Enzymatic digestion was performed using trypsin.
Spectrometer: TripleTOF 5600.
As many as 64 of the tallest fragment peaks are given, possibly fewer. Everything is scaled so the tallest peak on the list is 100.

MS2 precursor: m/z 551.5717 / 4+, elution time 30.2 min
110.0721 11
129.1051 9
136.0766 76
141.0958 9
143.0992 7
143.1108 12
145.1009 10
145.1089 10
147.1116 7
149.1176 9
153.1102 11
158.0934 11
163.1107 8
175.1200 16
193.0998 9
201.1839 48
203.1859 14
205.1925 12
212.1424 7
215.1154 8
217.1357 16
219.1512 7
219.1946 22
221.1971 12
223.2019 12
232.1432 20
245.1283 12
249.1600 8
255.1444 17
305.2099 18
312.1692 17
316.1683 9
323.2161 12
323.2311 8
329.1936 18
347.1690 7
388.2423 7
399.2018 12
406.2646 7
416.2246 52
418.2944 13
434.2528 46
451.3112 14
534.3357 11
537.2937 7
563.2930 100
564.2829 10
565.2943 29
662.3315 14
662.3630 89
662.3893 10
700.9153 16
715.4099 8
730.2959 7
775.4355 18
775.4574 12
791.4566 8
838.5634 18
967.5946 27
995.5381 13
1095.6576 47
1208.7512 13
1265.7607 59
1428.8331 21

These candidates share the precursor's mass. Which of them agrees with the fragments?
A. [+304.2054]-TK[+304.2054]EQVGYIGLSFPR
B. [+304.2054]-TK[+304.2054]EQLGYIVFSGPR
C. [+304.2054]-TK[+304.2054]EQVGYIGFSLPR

The peptide is [+304.2054]-TK[+304.2054]EQLGYIVFSGPR (B). The b and y ion matches total 5 for A, 14 for B and 5 for C.

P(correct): 0.99
Assignments: y1 175.1200; y3 329.1936; y4 416.2246; y5 563.2930; y6 662.3630; y7 775.4355; y9 995.5381; b1 406.2646; b2 838.5634; b3 967.5946; b4 1095.6576; b5 1208.7512; b6 1265.7607; b7 1428.8331; y1-NH3 158.0934; y2-NH3 255.1444; y3-NH3 312.1692; y4-NH3 399.2018; imm Y 136.0766